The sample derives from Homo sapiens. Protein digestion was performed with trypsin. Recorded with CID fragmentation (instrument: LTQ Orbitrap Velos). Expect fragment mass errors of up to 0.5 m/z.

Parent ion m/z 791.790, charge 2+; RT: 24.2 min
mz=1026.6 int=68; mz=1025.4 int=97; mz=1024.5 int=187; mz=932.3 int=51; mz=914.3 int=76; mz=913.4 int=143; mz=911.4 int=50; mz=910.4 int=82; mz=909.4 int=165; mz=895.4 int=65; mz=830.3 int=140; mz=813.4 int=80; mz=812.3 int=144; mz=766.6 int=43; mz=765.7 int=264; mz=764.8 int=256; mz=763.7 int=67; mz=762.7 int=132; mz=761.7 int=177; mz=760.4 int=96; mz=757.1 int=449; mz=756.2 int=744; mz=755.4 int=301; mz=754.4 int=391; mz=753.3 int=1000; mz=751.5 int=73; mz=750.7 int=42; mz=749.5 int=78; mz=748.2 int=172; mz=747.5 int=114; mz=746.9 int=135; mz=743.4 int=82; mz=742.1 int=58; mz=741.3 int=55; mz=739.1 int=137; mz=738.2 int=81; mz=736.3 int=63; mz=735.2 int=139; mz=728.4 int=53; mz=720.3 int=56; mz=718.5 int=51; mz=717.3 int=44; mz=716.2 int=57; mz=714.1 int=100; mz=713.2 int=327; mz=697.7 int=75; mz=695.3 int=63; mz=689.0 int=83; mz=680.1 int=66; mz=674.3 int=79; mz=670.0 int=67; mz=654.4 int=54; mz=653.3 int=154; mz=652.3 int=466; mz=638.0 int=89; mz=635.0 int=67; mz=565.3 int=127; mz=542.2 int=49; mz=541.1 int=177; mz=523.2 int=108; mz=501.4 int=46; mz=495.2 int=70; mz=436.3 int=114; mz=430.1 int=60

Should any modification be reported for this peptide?
Yes. On the peptide: phosphorylation on Y4 and oxidation on M12.

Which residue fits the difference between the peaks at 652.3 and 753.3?
Between the peaks lies a gap of 101.0, matching threonine (T), for which the residue mass is 101.0.

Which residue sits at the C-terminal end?
R, that is, arginine.

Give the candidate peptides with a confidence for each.
  EDAY(+79.97)DGVTSENM(+15.99)R 0.99

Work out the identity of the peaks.
y3 (436.3), b4-H2O (541.1), b4-H2O iso1 (542.2), y4 (565.3), y5 (652.3), y5 iso1 (653.3), b5 (674.3), b6-H2O (713.2), b6-H2O iso1 (714.1), y6 (753.3), y6 iso1 (754.4), b7-H2O (812.3), b7-H2O iso1 (813.4), b7 (830.3), y8 (909.4), y8 iso1 (910.4), b8-H2O (913.4), b8-H2O iso1 (914.3), y9 (1024.5), y9 iso1 (1025.4)

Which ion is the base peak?
The ion observed at m/z 753.3 is y6. It represents the last 6 residues (TSENMR), charge 1+.